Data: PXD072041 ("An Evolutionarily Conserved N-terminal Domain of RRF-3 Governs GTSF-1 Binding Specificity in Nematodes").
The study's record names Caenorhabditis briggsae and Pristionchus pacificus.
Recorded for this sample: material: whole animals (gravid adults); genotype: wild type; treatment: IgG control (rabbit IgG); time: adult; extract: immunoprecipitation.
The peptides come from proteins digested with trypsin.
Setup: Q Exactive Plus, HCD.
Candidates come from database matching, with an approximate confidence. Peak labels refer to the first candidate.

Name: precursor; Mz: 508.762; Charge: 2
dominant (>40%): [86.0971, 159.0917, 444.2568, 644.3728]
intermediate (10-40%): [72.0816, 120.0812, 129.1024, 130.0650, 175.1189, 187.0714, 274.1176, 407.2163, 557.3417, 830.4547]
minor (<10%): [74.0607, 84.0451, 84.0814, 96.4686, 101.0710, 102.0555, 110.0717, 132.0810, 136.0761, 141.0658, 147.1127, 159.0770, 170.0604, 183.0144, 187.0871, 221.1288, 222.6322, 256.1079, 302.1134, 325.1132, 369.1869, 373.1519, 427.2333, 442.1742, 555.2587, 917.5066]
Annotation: 175.1189 is y(1); 444.2568 is y(4); 222.6322 is y(4)++; 557.3417 is y(5); 644.3728 is y(6); 830.4547 is y(7); 187.0714 is b(2); 373.1519 is b(3); 427.2333 is y(4)-NH3; 407.2163 is y(7)-NH3++; 442.1742 is b(4)-H2O; 555.2587 is b(5)-H2O; 159.0770 is a(2); 256.1079 is internal-WS-H2O; 274.1176 is internal-WS; 302.1134 is internal-DW; 74.0607 is immonium T; 86.0971 is immonium L/I; 159.0917 is immonium W
Peptide: ADWSLPTAR, 99%
Modified residues: none
Elemental formula: C45H69N13O14
Monoisotopic mass: 1015.5087 Da
Bonds covered: 5 of 8
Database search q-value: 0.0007
Taxon: Pristionchus pacificus
Precursor neutral mass: 1015.509 Da